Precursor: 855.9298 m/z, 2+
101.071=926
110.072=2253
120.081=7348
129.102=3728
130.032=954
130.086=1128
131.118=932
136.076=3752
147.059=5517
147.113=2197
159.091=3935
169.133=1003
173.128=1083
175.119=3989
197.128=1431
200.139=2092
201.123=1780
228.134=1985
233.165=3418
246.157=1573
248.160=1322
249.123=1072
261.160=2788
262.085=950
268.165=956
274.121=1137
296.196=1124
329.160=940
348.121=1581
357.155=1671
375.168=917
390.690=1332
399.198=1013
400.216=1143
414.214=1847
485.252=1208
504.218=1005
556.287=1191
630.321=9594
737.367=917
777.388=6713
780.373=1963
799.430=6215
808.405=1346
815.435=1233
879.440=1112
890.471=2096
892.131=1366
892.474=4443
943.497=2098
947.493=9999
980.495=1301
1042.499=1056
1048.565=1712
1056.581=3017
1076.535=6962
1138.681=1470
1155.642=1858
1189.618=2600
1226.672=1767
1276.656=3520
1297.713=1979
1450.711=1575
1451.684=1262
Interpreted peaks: 175.119 is y(1), 246.157 is y(2), 630.321 is y(6), 777.388 is y(7), 890.471 is y(8), 947.493 is y(9), 1076.535 is y(10), 1189.618 is y(11), 1276.656 is y(12), 1450.711 is y(13), 261.160 is b(2), 233.165 is a(2), 173.128 is int SL-CO, 201.123 is int SL, 262.085 is int C[+71.0371]S, 375.168 is int C[+71.0371]SL, 120.081 is F immonium
Sequences that fit:
1) LFC[+71.0371]SLEGLFPASEAR	probable
PTMs: propionamide on C3 | Elemental formula: C77H119N19O23S | Calculated mass: 1709.8447 Da | Bond coverage: 10 of 14 | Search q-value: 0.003 | Organism: Mus musculus | Measured neutral mass: 1709.845 Da

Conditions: This sample is of Mus musculus origin. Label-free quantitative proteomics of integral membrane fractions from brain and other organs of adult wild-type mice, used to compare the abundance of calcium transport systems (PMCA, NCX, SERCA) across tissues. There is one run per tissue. Conditions of this sample: genotype: wild type; material: lung; extract: integral membrane fraction (carbonate-extracted); time: adult. Enzyme used for proteolysis: trypsin.